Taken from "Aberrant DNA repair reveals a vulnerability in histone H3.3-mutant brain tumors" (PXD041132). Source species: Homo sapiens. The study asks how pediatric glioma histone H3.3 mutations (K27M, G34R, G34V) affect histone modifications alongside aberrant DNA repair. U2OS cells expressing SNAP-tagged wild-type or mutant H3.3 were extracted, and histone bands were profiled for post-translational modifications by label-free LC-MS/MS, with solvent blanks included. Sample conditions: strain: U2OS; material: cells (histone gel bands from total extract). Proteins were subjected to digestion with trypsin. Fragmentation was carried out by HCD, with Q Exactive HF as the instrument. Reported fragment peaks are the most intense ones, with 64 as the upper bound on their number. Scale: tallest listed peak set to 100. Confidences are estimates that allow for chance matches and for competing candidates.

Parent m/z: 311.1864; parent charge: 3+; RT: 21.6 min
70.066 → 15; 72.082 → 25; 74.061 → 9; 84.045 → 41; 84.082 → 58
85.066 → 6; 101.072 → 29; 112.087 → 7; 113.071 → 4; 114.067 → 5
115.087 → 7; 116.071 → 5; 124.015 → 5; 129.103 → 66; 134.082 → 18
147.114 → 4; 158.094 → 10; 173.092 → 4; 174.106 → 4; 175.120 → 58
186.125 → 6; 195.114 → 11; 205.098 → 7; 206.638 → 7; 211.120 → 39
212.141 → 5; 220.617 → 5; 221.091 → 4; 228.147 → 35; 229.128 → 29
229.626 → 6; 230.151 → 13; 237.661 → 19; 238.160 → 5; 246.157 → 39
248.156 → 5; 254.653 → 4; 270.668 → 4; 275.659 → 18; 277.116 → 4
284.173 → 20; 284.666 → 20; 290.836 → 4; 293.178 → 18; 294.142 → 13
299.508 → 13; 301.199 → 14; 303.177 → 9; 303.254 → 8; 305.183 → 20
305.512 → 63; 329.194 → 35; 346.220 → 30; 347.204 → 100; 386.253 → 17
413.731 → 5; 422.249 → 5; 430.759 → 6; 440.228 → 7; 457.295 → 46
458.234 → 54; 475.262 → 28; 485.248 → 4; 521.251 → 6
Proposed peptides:
1. ARTKQTAR (0.99)
Elemental formula: C37H70N16O12; Precursor error: +1.6 ppm; Intensity explained: 69%; Order not shown by the fragments: none
Matched peaks:
- 347.204: y3
- 305.512: parent-NH3^3+
- 175.120: y1
- 84.082: immonium K-NH3
- 458.234: y4-NH3
- 457.295: b4
- 84.045: immonium Q-NH3
- 246.157: y2
- 211.120: b2-NH3
- 228.147: b2
- 329.194: b3
- 229.128: y2-NH3
- 101.072: immonium Q
- 475.262: y4
- 284.173: b5-H2O^2+
- 284.666: b5-NH3^2+
- 305.183: parent-H2O^3+
- 293.178: b5^2+
- 386.253: int(RTK)
- 301.199: a3
- 230.151: int(TK)
- 158.094: y1-NH3
- 74.061: immonium T
- 112.087: immonium R-NH3
- 430.759: y7^2+
- 212.141: int(TK-H2O)
- 422.249: y7-NH3^2+
- 174.106: y3^2+
- 173.092: int(TA)